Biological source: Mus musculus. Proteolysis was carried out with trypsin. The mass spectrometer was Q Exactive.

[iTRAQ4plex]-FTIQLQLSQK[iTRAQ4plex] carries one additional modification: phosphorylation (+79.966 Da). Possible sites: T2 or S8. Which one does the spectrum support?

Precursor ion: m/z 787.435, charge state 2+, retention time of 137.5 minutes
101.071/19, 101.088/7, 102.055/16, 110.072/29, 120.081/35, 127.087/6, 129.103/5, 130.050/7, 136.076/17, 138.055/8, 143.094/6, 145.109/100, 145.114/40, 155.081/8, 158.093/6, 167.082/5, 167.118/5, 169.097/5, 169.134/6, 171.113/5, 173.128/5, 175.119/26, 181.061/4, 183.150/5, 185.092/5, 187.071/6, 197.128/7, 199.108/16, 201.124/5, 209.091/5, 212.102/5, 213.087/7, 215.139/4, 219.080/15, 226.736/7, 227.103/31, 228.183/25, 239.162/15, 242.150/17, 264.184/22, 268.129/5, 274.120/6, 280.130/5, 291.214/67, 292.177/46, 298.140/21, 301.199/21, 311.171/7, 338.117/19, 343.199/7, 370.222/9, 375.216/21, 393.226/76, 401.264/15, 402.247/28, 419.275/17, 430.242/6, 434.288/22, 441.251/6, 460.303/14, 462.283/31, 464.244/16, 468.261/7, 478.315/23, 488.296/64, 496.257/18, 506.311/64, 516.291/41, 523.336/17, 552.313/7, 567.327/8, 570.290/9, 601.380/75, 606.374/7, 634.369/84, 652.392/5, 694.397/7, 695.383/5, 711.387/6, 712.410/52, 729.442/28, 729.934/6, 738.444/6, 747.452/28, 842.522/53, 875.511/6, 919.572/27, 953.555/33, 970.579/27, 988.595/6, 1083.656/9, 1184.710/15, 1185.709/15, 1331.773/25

b2 at 393.226, b4 at 634.369 and b6 at 875.511 will fit S8 but will not fit T2. S8 bears the modification, and the peptide is [iTRAQ4plex]-FTIQLQLS[Phospho]QK[iTRAQ4plex].

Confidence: almost certain, 99%
Assignments: 101.07 -> Imm-Q, 120.08 -> Imm-F, 145.11 -> cleaved tag, 197.13 -> internal TI-H2O, 215.14 -> internal TI, 242.15 -> internal IQ, 264.18 -> a1, 291.21 -> y1, 292.18 -> b1, 343.20 -> internal TIQ, 375.22 -> b2-H2O, 393.23 -> b2, 401.26 -> y2-H2O, 402.25 -> y2-NH3, 419.28 -> y2, 478.32 -> a3, 488.30 -> b3-H2O, 506.31 -> b3, 601.38 -> y4-H3PO4, 606.37 -> a4, 634.37 -> b4, 729.44 -> b5-H2O, 738.44 -> precursor-H3PO4++, 747.45 -> b5, 842.52 -> y6-H3PO4, 875.51 -> b6, 970.58 -> b7-H2O, 988.60 -> b7, 1083.66 -> y8-H3PO4, 1184.71 -> y9-H3PO4, 1185.71 -> y9-H3PO4 iso1